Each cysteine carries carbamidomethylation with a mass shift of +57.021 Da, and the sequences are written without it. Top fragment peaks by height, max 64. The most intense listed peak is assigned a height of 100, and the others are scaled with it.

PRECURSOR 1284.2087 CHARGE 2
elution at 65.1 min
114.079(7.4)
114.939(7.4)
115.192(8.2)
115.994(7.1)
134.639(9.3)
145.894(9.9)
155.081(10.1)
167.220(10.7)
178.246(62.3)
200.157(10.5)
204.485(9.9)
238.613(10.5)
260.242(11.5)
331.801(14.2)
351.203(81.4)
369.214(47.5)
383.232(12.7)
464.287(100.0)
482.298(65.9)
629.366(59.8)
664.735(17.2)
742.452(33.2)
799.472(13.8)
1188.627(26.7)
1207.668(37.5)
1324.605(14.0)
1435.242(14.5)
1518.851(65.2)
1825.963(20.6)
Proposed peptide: [Delta:H(2)C(2)]-AGLTLFLGSYPITPATDILHELAK
Estimated confidence: weak
Measured neutral mass: 2566.403 Da
Peaks accounted for: 464.287 b5-H2O+, 351.203 b4-H2O+, 482.298 b5+, 1518.851 y14+, 629.366 b6+, 369.214 b4+, 1207.668 y11+, 742.452 b7+, 1825.963 y17+, 799.472 b8+, 383.232 int ITPA, 155.081 b2+

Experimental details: Source species: Prevotella intermedia ATCC 25611 = DSM 20706. The sample: strain: ATCC 25611. The proteins underwent trypsin digestion. The measurements were made on Orbitrap Fusion Lumos.